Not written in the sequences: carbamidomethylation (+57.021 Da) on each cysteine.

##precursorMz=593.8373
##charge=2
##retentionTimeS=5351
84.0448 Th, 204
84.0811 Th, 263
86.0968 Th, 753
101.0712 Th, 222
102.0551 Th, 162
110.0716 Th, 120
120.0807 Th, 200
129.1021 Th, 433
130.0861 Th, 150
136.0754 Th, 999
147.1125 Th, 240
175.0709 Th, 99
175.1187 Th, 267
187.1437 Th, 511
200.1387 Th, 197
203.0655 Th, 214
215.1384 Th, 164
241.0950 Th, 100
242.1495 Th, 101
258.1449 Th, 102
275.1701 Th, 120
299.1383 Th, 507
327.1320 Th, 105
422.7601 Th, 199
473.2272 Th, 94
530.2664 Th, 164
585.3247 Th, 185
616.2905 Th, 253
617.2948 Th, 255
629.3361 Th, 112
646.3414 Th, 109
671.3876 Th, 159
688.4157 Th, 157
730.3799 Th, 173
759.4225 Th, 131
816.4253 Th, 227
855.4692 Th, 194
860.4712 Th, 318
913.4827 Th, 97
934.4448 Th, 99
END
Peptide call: NIDRPVAFVR (fairly high, 90%)
Calculated monoisotopic mass: 1185.6618 Da
Error: -1.5 ppm
Explained intensity: 24%
Backbone bonds with an ion: 4 of 9
Precursor neutral mass: 1185.660 Da
Stretches of unproven order: N1-D3, P5-F8
Explained peaks:
immonium L/I	86.0968
immonium F	120.0807
y1	175.1187
a2	200.1387
y7++	422.7601
p-NH3++	585.3247
y6-NH3	671.3876
y6	688.4157
b8	913.4827

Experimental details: The study's record names Macaca mulatta and Rattus norvegicus. The study develops an antibody-free, single-shot LC-MS/MS method to profile phosphorylation across the whole heat-stable tau protein, first in young versus aged rat frontal cortex and then in rhesus macaque prefrontal cortex. Macaques of different ages, young (<18 years) and aged (>18 years), including an aged animal with known low tau phosphorylation, were analysed. Each sample was run as total lysate and after TiO2 phosphopeptide enrichment, using either DTT or TCEP reduction. Sample conditions: material: dorsolateral prefrontal cortex; time: 19.5 years of age; age group: aged, low tau phosphorylation; extract: heat-stable fraction, total lysate (unenriched). Proteins were cut into peptides with trypsin. The instrument used was Q Exactive.